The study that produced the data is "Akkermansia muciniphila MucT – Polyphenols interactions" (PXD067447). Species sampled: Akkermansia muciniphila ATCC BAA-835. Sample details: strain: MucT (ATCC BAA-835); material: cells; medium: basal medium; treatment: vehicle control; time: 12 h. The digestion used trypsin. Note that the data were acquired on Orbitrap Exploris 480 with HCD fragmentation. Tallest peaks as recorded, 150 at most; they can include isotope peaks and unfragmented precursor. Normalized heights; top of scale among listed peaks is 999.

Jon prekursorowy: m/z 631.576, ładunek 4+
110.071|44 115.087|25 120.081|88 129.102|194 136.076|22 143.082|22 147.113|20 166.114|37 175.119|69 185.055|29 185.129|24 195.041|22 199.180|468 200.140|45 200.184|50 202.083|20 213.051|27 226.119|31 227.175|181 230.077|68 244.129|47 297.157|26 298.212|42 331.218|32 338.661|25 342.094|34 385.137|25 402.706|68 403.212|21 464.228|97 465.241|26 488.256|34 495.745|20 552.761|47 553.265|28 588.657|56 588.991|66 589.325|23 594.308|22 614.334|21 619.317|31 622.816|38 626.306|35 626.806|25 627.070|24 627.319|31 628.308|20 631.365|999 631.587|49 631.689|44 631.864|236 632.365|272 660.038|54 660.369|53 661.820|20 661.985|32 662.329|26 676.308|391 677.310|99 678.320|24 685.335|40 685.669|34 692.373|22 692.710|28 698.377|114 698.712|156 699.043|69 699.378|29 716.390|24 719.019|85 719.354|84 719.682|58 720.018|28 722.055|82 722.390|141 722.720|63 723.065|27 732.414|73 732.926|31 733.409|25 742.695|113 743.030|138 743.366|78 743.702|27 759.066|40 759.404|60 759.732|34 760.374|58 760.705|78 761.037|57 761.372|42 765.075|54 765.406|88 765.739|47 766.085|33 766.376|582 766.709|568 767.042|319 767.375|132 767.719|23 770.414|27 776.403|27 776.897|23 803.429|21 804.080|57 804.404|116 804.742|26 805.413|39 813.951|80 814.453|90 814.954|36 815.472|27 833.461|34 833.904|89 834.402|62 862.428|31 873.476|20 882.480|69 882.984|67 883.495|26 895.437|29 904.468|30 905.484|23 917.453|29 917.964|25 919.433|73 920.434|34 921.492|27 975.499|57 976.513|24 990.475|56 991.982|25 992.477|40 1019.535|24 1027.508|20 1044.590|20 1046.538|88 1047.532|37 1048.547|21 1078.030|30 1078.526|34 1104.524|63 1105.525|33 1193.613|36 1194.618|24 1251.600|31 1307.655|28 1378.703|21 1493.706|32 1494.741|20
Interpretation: LIAATAGYRGNLAFNADKPDGTMR (99%)
Modified residues: none
Molecular formula: C109H175N33O34S
Calculated mass: 2522.2700 Da
Bonds covered: 15 of 23
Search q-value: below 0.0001
From protein: GDP-L-fucose synthase (fcl, B2URI8)
Measured neutral mass: 2522.275 Da
Annotation: 115.087 = int AA-28, 120.081 = F immonium, 136.076 = Y immonium, 143.082 = int AA, 175.119 = y1, 185.129 = int IA, 199.180 = a2, 200.184 = a2 M+1, 227.175 = b2, 244.129 = int DK, 298.212 = b3, 338.661 = y6(2+), 402.706 = y7(2+), 464.228 = y4, 495.745 = y9(2+), 552.761 = y10(2+), 553.265 = y10(2+) M+1, 626.306 = y11(2+), 626.806 = y11(2+) M+1, 627.070 = p-18(4+), 627.319 = p-17(4+), 661.820 = y12(2+), 676.308 = y6, 677.310 = y6 M+1, 685.335 = y19(3+), 685.669 = y19(3+) M+1, 719.019 = y20(3+), 719.354 = y20(3+) M+1, 719.682 = y20(3+) M+2, 720.018 = y20(3+) M+3, 742.695 = y21(3+), 743.030 = y21(3+) M+1, 743.366 = y21(3+) M+2, 743.702 = y21(3+) M+3, 766.376 = y22(3+), 766.709 = y22(3+) M+1, 767.042 = y22(3+) M+2, 767.375 = y22(3+) M+3, 804.080 = y23(3+), 804.404 = y7, 805.413 = y7 M+1, 919.433 = y8, 920.434 = y8 M+1, 990.475 = y9, 991.982 = y18(2+), 992.477 = y18(2+) M+1, 1027.508 = y19(2+), 1078.030 = y20(2+), 1078.526 = y20(2+) M+1, 1104.524 = y10, 1105.525 = y10 M+1, 1251.600 = y11